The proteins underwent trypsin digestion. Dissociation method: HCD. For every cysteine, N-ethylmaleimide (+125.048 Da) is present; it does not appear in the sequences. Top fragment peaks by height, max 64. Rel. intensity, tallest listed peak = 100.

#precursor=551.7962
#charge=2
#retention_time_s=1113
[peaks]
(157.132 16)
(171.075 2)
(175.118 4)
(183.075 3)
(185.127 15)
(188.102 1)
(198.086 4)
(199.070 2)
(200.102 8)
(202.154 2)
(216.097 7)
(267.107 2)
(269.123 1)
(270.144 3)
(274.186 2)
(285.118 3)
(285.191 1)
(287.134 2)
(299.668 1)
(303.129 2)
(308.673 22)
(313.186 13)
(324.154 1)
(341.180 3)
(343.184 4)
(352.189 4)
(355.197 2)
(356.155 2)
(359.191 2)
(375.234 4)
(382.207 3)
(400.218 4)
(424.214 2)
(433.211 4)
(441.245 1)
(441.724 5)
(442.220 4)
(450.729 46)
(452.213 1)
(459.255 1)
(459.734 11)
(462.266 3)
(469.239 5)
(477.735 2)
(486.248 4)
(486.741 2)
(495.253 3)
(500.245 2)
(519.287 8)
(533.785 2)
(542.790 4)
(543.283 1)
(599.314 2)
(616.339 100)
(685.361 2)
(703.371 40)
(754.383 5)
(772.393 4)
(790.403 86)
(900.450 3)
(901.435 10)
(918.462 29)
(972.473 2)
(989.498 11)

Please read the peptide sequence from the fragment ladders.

The precursor at m/z 551.7962 with charge 2+ has a neutral mass of 1101.578 Da.

y series from the C-terminal end, starting value H2O + H+ (19.018):
y1 175.118: +156.100 = R
y2 274.186: +99.068 = V
y3 375.234: +101.048 = T
y4 462.266: +87.032 = S
y5 519.287: +57.021 = G
y6 616.339: +97.052 = P
y7 703.371: +87.032 = S
y8 790.403: +87.032 = S
y9 918.462: +128.059 = Q
y10 989.498: +71.036 = A
Gap between the last y ion and the whole peptide (MH+): 113.09 = L/I

Start at 1.007 (a proton) and follow the b series from the N-terminus:
b2 185.127: +184.120 = maybe A + L/I; order not shown
b3 313.186: +128.059 = Q
b4 400.218: +87.032 = S

Sequence matched: LAQSSPGSTVR (theoretical mass 1101.578 Da). These steps cannot tell L from I.

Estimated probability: 99%
Peak assignments:
y1 175.118
y2 274.186
y3 375.234
y4 462.266
y5 519.287
y6 616.339
y6^2+ 308.673
y7 703.371
y7^2+ 352.189
y8 790.403
y9 918.462
y9^2+ 459.734
y10 989.498
y10^2+ 495.253
b2 185.127
b3 313.186
b4 400.218
y6-NH3 599.314
y6-H2O^2+ 299.668
y7-H2O 685.361
y7-H2O^2+ 343.184
y8-H2O 772.393
y9-H2O 900.450
y9-NH3 901.435
y9-H2O^2+ 450.729
y10-NH3 972.473
y10-H2O^2+ 486.248
y10-NH3^2+ 486.741
b4-H2O 382.207
b5-H2O 469.239
a2 157.132
a3 285.191
p-H2O^2+ 542.790
p-NH3^2+ 543.283
internal QS-CO 188.102
internal QS-H2O 198.086
internal AQ 200.102
internal QS 216.097
internal AQS-H2O 269.123
internal QSS-H2O 285.118
internal AQS 287.134
internal QSS 303.129